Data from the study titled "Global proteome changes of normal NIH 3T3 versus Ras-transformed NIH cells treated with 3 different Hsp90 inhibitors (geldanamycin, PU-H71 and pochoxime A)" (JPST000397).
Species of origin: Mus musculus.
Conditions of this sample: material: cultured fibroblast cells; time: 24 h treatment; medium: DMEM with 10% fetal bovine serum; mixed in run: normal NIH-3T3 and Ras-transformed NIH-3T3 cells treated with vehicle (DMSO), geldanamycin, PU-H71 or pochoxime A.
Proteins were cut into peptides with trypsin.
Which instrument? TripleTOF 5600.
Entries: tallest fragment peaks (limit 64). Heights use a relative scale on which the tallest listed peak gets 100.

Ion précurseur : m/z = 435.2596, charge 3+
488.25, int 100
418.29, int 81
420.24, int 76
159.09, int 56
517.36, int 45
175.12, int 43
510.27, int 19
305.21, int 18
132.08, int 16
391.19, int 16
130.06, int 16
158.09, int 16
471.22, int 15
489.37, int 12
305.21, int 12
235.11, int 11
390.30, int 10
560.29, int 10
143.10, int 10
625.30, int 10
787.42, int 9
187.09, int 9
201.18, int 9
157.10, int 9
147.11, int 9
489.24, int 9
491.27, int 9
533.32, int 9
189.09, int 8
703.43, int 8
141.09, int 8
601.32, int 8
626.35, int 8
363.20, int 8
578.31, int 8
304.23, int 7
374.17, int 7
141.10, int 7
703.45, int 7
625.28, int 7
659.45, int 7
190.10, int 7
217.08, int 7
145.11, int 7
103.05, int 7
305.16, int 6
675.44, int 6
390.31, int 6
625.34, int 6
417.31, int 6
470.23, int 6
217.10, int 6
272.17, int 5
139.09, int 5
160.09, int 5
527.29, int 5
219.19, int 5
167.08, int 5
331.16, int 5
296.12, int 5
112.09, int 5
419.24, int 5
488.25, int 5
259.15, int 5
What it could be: {"(itraq8)-LVWIPSER": "high"}
Modified residues: an iTRAQ 8-plex tag on the N-terminus
Chemical formula: C54[13C]7H98N15[15N]O15
Theoretical neutral mass: 1302.7603 Da
Error: -2.5 ppm
Bond coverage: 6 of 7
Order taken from the database: S6-E7
Fragment matches: 112.09 [R-NH3 immonium] | 158.09 [y1-NH3] | 159.09 [W immonium] | 175.12 [y1] | 189.09 [int(SE-CO)] | 217.08 [int(SE)] | 305.21 [tag ion] | 374.17 [y3-NH3] | 390.30 [a1] | 391.19 [y3] | 418.29 [b1] | 470.23 [y4-H2O] | 471.22 [y4-NH3] | 488.25 [y4] | 489.37 [a2] | 517.36 [b2] | 601.32 [y5] | 675.44 [a3] | 703.45 [b3] | 787.42 [y6]